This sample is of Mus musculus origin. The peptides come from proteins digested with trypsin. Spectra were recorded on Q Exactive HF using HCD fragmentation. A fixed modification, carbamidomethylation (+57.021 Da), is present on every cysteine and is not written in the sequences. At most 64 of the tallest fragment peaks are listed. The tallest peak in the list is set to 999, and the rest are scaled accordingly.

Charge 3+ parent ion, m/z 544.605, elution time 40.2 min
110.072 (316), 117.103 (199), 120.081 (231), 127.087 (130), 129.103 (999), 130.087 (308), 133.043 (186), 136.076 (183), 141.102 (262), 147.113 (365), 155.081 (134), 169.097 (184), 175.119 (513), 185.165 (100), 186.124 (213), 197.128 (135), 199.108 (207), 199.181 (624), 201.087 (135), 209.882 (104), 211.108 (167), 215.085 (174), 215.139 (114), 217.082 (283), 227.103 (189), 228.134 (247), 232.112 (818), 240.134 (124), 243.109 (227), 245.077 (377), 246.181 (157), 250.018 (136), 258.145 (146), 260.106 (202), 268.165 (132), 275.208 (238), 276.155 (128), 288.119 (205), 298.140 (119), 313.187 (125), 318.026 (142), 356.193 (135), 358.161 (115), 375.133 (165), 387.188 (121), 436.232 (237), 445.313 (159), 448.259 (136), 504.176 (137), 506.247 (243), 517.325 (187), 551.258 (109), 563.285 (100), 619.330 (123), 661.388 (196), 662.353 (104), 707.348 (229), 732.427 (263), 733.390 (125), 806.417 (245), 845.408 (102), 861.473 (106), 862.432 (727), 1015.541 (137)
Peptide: CVDELGPEASEAVKK, 0.99
Chemical formula: C68H114N18O26S
Calculated mass: 1630.7872 Da
Bond coverage: 10 of 14
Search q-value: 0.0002
Neutral mass: 1630.793 Da
Marked peaks: 147.11 (y1), 275.21 (y2), 445.31 (y4), 661.39 (y6), 732.43 (y7), 861.47 (y8), 1015.54 (y10), 260.11 (b2), 375.13 (b3), 504.18 (b4), 129.10 (y1-H2O), 130.09 (y1-NH3), 133.04 (a1), 232.11 (a2), 268.17 (int(LGP)), 288.12 (int(EAS)), 298.14 (int(PEA)), 358.16 (int(DEL)), 387.19 (int(SEAV))